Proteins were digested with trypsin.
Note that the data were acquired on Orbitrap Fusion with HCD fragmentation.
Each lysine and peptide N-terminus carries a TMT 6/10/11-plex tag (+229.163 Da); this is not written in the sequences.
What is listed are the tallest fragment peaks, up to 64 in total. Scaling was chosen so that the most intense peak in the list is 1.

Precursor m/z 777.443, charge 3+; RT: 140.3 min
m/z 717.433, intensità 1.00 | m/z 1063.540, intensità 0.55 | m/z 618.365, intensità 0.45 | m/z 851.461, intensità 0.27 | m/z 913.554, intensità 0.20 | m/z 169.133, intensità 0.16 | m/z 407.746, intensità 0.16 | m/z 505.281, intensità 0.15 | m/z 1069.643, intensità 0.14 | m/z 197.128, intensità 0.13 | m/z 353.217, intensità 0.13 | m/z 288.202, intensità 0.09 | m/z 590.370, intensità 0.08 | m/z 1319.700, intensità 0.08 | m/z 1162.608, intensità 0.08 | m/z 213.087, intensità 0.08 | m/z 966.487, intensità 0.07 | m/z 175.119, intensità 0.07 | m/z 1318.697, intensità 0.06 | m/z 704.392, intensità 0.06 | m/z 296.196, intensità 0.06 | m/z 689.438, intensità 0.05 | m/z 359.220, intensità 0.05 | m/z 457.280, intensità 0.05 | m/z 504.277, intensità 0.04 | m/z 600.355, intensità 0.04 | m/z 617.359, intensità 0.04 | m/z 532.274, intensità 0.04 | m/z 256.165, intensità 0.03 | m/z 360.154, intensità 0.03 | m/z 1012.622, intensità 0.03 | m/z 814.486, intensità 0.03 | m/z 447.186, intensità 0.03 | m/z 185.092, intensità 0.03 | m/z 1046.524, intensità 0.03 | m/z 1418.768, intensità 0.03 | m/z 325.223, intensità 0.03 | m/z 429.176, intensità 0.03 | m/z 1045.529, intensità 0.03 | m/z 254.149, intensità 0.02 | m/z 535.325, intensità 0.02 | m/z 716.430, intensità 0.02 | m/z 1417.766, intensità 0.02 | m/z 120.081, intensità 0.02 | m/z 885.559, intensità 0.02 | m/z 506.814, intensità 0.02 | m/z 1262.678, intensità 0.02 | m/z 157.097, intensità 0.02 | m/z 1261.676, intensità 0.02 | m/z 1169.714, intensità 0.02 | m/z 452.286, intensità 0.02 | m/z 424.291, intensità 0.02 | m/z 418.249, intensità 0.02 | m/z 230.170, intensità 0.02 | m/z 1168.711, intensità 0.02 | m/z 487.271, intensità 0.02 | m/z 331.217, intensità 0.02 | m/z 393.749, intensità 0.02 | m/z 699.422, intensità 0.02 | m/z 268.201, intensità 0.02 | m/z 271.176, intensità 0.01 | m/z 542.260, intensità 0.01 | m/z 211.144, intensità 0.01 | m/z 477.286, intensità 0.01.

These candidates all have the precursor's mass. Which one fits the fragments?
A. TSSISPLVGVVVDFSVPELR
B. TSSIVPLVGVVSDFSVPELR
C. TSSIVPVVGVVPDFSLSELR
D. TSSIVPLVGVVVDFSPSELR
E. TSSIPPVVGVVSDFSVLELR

Candidate C.

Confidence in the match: near certain, 99%
Peak identities:
  175.119 y1
  288.202 y2
  504.277 y4
  617.359 y5
  704.392 y6
  851.461 y7
  966.487 y8
  1063.540 y9
  532.274 y9++
  1162.608 y10
  1261.676 y11
  1318.697 y12
  1417.766 y13
  331.217 b1
  418.249 b2
  505.281 b3
  618.365 b4
  717.433 b5
  814.486 b6
  913.554 b7
  1012.622 b8
  1069.643 b9
  1168.711 b10
  271.176 y2-NH3
  1045.529 y9-H2O
  487.271 b3-H2O
  600.355 b4-H2O
  699.422 b5-H2O
  477.286 a3
  590.370 a4
  689.438 a5
  885.559 a7
  157.097 VG internal
  169.133 VP-CO internal
  185.092 PD-CO internal
  197.128 VP internal
  213.087 PD internal
  256.165 VVG internal
  296.196 VPV internal
  353.217 PVVG internal
  360.154 PDF internal
  447.186 PDFS internal
  452.286 PVVGV internal
  120.081 immonium F
  230.170 intact tag
  1046.524 y9-H2O M+1
  1169.714 b10 M+1
  1262.678 y11 M+1
  1319.700 y12 M+1
  1418.768 y13 M+1